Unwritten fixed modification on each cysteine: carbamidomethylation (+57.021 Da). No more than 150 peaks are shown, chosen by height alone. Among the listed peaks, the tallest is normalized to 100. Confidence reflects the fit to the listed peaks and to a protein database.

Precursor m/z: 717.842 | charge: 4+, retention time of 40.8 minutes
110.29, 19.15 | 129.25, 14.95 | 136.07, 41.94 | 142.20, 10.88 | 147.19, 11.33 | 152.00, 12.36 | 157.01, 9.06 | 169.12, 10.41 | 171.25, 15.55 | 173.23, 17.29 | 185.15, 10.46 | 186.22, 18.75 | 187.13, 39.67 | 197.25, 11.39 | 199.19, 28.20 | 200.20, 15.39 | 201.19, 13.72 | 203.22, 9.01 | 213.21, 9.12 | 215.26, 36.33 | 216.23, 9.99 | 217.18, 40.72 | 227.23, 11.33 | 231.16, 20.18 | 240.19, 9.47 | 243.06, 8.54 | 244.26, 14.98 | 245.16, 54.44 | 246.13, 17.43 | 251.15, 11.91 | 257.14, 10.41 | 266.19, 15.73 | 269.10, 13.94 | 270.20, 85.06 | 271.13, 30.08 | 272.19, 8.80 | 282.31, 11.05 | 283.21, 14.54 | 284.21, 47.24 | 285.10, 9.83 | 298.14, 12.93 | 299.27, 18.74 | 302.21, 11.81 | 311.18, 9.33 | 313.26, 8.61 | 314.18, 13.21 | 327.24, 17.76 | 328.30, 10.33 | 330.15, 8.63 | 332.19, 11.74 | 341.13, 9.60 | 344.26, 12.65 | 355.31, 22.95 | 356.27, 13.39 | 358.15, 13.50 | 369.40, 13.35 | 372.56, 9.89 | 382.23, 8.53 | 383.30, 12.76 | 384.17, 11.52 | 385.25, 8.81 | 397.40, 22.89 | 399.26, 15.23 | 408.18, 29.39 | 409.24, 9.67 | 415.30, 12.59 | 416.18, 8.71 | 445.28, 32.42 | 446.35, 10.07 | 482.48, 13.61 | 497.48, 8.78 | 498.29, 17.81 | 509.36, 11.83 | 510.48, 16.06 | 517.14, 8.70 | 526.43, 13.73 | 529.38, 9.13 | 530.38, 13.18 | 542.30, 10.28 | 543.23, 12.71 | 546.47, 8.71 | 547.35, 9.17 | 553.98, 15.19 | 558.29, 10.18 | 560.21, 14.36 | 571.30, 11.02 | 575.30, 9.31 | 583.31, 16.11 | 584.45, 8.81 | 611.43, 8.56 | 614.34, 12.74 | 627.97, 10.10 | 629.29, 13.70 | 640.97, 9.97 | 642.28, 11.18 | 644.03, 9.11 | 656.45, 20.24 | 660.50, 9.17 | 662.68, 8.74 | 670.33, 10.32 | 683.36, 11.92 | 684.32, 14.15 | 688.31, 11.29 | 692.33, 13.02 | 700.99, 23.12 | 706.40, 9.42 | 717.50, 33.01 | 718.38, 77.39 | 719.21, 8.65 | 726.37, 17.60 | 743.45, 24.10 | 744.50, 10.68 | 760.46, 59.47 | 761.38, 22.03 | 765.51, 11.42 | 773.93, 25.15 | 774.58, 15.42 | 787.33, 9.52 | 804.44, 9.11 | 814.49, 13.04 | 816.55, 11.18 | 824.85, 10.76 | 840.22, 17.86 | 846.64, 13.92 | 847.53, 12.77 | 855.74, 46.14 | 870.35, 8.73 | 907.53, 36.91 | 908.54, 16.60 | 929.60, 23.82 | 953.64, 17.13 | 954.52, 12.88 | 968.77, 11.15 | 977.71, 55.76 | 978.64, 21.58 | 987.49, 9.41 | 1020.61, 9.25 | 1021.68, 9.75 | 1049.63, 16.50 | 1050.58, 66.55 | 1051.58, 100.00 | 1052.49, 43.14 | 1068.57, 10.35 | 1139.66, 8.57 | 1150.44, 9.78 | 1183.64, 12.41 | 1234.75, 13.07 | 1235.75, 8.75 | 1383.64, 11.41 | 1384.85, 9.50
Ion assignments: y1 at 147.19, y2 at 284.21, y3 at 397.40, y4 at 560.21, y5 at 688.31, y6 at 816.55, y7 at 953.64, y8 at 1068.57, y9 at 1183.64, y11 at 1383.64, y12^2+ at 773.93, y13^2+ at 855.74, y15^2+ at 977.71, b2 at 215.26, b4 at 445.28, b5 at 558.29, b6 at 629.29, b8 at 814.49, y8-17 at 1051.58, b6-18 at 611.43, a2 at 187.13, b7 or b13^2+ at 743.45, H immonium at 110.29, Y immonium at 136.07, b4 13C at 446.35, y7 13C at 954.52, y8-17 13C at 1052.49
First choice: ITTEIANATPFYYAEDDHQQYLHK (0.99)
PTMs: none
Chemical formula: C130H186N32O42
Monoisotopic mass: 2867.3402 Da
Share of listed intensity explained: 27%
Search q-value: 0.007
Taxon: Escherichia coli
Cleavage: one end was not made by the enzyme
Stretches of unproven order: I1-T2, T3-E4, N7-A8, P10-F11, A14-E15

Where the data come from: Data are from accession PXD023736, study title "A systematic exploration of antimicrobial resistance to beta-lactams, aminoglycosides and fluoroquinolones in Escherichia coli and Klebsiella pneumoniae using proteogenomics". Sampled organism(s): Escherichia coli. Conditions of this sample: material: cell pellet; medium: Mueller-Hinton II broth; time: overnight culture. The proteins had been digested by trypsin. Spectra were recorded on Orbitrap Fusion Lumos using HCD fragmentation. Fragment m/z values are accurate only to about 0.5.